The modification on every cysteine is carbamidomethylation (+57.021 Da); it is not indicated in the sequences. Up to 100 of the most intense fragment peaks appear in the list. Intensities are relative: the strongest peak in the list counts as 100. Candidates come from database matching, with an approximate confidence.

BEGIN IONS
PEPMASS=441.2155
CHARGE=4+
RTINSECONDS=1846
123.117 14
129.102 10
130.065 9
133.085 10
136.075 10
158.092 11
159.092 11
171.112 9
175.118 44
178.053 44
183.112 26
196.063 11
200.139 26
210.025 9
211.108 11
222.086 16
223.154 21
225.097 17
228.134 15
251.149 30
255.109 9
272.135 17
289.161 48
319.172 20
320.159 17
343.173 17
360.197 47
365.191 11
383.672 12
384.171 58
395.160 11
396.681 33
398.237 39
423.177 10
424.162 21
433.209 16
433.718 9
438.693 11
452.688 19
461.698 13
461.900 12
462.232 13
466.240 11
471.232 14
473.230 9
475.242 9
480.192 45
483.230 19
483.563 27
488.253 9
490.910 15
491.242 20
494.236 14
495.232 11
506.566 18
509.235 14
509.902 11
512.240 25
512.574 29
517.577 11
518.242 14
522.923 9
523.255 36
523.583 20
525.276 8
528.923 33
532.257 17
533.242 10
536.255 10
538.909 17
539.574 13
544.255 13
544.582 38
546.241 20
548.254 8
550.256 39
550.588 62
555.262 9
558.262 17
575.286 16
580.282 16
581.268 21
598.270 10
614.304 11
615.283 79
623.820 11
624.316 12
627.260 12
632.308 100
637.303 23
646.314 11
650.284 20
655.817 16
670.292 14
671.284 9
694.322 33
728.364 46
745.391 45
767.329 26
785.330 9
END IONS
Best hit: none found

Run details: Material from Homo sapiens was analysed. Conditions of this sample: strain: HEK293T; material: immunoprecipitated Flag-tagged G6PD (gel band); extract: anti-Flag immunoprecipitation, in-gel tryptic digest. The digestion used trypsin. Fragmentation: HCD; instrument: Q Exactive.